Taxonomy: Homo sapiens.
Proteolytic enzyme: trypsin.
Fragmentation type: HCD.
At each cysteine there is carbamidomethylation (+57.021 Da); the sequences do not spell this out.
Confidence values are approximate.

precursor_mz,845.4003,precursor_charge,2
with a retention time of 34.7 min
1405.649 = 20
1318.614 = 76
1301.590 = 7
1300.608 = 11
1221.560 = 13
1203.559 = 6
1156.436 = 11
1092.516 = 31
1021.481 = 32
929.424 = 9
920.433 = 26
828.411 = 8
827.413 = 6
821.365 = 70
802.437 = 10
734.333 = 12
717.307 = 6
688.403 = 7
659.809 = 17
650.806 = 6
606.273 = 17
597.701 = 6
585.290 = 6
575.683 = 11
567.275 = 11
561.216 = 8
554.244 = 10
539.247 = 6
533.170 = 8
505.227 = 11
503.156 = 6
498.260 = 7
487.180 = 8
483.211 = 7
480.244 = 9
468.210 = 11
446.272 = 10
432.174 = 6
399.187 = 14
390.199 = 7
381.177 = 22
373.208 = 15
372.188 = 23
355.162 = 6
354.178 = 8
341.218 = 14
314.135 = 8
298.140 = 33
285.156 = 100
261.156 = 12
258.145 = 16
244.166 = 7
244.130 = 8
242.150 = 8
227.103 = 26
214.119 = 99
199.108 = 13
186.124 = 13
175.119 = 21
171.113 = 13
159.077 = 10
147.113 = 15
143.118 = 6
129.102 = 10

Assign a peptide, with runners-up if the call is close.
[Carbamyl]-AVASPEATVSQTDENK
How sure: 0.99

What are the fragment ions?
y1-H2O (129.102), VA-CO internal (143.118), y1 (147.113), AS internal (159.077), VA internal (171.113), a2 (186.124), PE-CO internal (199.108), b2 (214.119), PE internal (227.103), y2-NH3 (244.130), VAS internal (258.145), y2 (261.156), b3 (285.156), PEA internal (298.140), SPE internal (314.135), b4-H2O (354.178), b4 (372.188), y3 (390.199), PEAT internal (399.187), SQTD internal (432.174), PEATV internal (498.260), y4 (505.227), PEATVS internal (585.290), y5 (606.273), y12-H2O++ (650.806), y12++ (659.809), y6-NH3 (717.307), y6 (734.333), y7 (821.365), y8 (920.433), y9 (1021.481), y10 (1092.516), y11-H2O (1203.559), y11 (1221.560), b13 (1300.608), y12-NH3 (1301.590), y12 (1318.614), y13 (1405.649)

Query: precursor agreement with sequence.
The computed m/z is 845.3999; the error is therefore +0.4 ppm.

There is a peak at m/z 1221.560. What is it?
The peak at m/z 1221.560 is the ion y11, which here means the last 11 residues (EATVSQTDENK), charge 1+.

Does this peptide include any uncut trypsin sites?
Zero missed sites.